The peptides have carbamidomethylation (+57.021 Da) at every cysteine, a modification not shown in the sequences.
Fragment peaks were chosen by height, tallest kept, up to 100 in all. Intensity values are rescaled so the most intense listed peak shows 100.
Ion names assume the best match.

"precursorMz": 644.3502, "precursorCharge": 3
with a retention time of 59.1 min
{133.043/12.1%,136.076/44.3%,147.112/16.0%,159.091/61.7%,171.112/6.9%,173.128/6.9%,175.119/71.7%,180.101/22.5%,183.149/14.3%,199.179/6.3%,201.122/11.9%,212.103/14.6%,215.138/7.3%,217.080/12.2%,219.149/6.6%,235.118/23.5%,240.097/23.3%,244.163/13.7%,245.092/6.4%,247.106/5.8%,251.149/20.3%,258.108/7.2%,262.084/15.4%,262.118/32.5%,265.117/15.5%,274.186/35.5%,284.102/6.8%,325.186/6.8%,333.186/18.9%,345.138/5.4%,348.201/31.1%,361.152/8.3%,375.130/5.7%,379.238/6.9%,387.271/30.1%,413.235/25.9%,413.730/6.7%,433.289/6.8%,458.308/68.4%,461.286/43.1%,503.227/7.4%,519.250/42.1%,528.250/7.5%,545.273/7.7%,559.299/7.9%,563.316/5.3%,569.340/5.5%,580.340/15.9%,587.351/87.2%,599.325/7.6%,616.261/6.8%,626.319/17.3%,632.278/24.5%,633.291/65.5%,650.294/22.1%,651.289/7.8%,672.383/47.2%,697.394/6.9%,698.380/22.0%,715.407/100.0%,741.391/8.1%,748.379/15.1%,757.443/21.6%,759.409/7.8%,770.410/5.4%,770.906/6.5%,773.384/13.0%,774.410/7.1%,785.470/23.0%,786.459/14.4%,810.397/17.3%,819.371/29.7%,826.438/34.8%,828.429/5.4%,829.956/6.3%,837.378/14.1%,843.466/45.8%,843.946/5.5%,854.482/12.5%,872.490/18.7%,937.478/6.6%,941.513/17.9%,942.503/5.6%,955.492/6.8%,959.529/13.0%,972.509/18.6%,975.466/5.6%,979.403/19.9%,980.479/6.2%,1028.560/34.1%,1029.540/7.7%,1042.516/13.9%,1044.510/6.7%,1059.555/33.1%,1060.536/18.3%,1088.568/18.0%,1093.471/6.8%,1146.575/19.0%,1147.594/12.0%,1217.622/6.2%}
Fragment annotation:
715.407  y6+
587.351  y5+
175.119  y1+
458.308  y4+
672.383  b6+
843.466  y7+
461.286  b4+
274.186  y2+
826.438  y7-NH3+
348.201  b3+
387.271  y3+
413.235  y7-H2O++
235.118  internal-PH
240.097  internal-EQ-H2O
785.470  b7+
698.380  y6-NH3+
251.149  internal-HI
1146.575  y10+
872.490  b8+
972.509  y8+
1088.568  b10+
941.513  b9-H2O+
212.103  internal-PN
183.149  a2+
1042.516  y9-NH3+
959.529  b9+
854.482  b8-H2O+
217.080  internal-SE
201.122  internal-LS
559.299  internal-PHIPN
258.108  internal-EQ
173.128  internal-LS-CO
697.394  y6-H2O+
955.492  y8-NH3+
325.186  internal-IPN
433.289  a4+
942.503  b9-NH3+
569.340  y5-H2O+
345.138  internal-SEQ
Candidate: IPHIPNLSSEQQEALVR
Estimated confidence: 0.99
Could also be: nothing close
Mods: none | Chemical formula: C84H139N25O27 | Precursor error: +0.8 ppm | Matched intensity: 52% | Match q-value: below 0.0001
Likely co-fragmented peptide: KCDVFWNCWNGEASR [z=3] - y3+ 333.186, b4+ 503.227, y5+ 519.250, y6+ 633.291, b5+ 650.294, y7+ 819.371, y8+ 979.403

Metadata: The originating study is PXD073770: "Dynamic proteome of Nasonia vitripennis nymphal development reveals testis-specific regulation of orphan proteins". The biological source of the sample is Nasonia vitripennis. The proteins were cleaved with trypsin. Spectra were acquired on Q Exactive HF.